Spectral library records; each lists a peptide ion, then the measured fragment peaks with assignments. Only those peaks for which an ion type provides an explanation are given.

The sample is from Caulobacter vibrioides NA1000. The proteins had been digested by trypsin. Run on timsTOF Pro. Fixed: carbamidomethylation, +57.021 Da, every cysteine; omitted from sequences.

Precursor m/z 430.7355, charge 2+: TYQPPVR
237.12 29 (a2) / 354.21 12 (y3-NH3) / 371.24 20 (y3) / 450.28 6 (y4-H2O) / 451.27 5 (y4-NH3) / 468.29 100 (y4) / 579.33 19 (y5-NH3) / 587.29 3 (b5)
596.35 42 (y5) / 759.42 6 (y6)
Certainty: 99%

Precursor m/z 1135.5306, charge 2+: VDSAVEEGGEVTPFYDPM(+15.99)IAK
218.15 2 (y2) / 345.18 8 (a4) / 373.17 9 (b4) / 444.25 2 (a5) / 472.24 12 (b5) / 575.32 27 (y5) / 583.28 5 (b6-H2O) / 690.35 8 (y6)
730.32 10 (b7) / 787.35 14 (b8) / 973.41 19 (b10) / 1033.53 4 (y9-CH4SO) / 1072.48 17 (b11) / 1097.54 29 (y9) / 1155.51 3 (b12-H2O) / 1173.52 6 (b12)
1174.53 8 (b12 isotope) / 1198.58 22 (y10) / 2270.06 100 (precursor)
Certainty: 99%

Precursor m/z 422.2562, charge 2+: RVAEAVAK
218.15 10 (y2) / 327.21 4 (b3) / 439.23 11 (b4-NH3) / 456.25 36 (b4) / 499.30 51 (a5) / 510.26 12 (b5-NH3) / 527.29 100 (b5) / 598.37 66 (a6)
609.35 10 (b6-NH3) / 626.36 61 (b6) / 697.39 30 (b7)
Certainty: 98%

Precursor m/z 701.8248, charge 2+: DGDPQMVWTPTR
288.08 9 (b3) / 357.16 8 (int. PQM) / 373.22 9 (y3) / 385.14 5 (b4) / 456.23 19 (int. PQMV) / 474.27 41 (y4) / 496.16 9 (b5-NH3) / 513.20 12 (b5)
549.78 16 (y9-NH3²⁺) / 644.24 15 (b6) / 660.35 89 (y5) / 743.31 10 (b7) / 759.41 32 (y6) / 890.45 31 (y7) / 929.38 21 (b8) / 1018.52 11 (y8)
1115.57 100 (y9)
Certainty: 99%